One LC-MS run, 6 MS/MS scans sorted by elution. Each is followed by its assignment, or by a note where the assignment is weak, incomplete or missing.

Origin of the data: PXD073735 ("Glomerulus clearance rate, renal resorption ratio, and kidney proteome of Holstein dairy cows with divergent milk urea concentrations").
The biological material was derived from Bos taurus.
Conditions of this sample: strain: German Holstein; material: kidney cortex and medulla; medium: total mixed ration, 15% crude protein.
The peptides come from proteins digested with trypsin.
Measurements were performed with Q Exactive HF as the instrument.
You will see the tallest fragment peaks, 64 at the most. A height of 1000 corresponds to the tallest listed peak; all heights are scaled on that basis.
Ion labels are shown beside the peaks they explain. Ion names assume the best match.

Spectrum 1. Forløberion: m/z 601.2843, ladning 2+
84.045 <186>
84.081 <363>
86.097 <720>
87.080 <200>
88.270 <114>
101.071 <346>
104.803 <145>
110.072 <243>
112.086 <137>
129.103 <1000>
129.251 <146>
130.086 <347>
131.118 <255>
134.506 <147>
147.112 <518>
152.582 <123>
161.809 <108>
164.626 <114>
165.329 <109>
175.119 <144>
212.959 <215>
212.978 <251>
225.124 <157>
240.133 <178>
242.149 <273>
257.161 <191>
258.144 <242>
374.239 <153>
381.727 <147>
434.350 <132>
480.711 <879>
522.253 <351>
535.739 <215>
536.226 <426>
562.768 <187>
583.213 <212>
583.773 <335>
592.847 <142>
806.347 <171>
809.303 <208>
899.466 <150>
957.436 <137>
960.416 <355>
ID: no peptide assigned
Neutral mass: 1200.554 Da

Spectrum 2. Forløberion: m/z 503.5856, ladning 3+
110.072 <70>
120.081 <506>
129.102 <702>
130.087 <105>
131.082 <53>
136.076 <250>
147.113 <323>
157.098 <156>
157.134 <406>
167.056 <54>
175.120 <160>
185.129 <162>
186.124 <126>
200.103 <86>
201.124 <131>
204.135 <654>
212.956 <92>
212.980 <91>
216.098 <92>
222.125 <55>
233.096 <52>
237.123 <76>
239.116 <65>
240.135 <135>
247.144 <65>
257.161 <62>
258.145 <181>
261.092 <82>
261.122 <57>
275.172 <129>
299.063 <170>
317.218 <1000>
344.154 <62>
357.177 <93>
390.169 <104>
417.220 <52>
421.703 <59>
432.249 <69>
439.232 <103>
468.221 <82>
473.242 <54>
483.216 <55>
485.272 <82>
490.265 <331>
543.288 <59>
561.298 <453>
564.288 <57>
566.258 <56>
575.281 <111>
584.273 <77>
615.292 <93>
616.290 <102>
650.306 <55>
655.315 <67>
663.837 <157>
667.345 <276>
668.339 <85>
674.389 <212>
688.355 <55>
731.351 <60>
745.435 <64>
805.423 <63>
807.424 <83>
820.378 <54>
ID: unassigned
Neutral mass: 1507.735 Da

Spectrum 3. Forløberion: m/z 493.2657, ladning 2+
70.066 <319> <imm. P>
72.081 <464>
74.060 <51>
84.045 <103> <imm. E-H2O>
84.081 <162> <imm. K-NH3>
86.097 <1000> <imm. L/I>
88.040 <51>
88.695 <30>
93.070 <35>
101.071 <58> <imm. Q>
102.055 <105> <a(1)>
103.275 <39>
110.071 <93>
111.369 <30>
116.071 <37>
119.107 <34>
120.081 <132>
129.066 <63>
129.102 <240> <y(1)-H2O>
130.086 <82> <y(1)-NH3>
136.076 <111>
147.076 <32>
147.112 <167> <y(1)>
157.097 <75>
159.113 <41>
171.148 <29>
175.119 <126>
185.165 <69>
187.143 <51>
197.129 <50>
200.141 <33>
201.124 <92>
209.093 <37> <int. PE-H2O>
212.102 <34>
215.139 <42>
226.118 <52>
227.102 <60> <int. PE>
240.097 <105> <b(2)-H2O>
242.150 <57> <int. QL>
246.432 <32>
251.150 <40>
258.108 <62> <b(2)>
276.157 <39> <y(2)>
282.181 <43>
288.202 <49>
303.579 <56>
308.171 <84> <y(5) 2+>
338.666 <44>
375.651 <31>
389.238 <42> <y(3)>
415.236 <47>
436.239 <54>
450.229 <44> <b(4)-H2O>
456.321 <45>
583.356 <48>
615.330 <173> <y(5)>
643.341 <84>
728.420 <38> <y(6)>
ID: EQLPELEK
Estimated confidence: likely
Neutral mass: 984.517 Da

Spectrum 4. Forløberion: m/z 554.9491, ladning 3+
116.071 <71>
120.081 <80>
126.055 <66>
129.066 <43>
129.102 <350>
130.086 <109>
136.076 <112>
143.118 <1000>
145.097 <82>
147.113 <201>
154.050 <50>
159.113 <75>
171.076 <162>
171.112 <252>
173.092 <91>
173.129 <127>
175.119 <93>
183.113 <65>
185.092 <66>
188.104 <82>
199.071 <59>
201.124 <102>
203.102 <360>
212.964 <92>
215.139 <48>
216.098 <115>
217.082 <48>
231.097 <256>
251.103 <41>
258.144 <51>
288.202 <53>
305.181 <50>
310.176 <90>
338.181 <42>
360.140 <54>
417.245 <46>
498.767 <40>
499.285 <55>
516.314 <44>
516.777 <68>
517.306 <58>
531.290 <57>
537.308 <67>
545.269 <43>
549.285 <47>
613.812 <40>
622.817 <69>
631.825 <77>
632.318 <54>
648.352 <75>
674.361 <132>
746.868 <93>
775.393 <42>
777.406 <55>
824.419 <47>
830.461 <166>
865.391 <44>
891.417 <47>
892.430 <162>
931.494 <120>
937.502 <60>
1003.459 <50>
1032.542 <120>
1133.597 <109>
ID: unknown
Neutral mass: 1661.825 Da

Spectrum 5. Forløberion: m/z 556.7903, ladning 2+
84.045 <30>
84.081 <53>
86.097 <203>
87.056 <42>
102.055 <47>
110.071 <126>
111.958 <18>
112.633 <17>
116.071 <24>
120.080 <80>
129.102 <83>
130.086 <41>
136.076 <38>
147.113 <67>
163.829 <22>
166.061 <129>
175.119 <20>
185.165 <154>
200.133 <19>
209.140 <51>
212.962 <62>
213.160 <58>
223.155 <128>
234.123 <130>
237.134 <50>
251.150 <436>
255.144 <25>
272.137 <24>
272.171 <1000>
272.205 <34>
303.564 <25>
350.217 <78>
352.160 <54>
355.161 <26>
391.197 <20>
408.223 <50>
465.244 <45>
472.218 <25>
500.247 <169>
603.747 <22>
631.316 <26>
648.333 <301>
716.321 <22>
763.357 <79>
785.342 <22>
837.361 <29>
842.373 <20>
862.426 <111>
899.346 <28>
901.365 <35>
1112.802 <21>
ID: no reliable match
Neutral mass: 1111.566 Da

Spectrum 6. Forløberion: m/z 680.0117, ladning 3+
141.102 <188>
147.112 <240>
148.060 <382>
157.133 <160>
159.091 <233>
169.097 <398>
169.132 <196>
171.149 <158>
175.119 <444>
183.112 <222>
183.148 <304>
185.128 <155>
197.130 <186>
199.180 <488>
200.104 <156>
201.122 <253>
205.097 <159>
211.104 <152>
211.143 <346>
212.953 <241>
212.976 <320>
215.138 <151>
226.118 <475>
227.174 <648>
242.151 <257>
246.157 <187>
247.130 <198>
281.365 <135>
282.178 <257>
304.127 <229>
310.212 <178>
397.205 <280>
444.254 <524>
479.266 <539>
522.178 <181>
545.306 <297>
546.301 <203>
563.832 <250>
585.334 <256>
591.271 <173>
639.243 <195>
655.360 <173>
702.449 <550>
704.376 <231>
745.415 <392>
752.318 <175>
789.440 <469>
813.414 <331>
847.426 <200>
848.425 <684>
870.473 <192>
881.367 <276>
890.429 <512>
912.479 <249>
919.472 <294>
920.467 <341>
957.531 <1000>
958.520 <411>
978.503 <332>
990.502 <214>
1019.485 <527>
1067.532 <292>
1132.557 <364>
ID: none found
Neutral mass: 2037.013 Da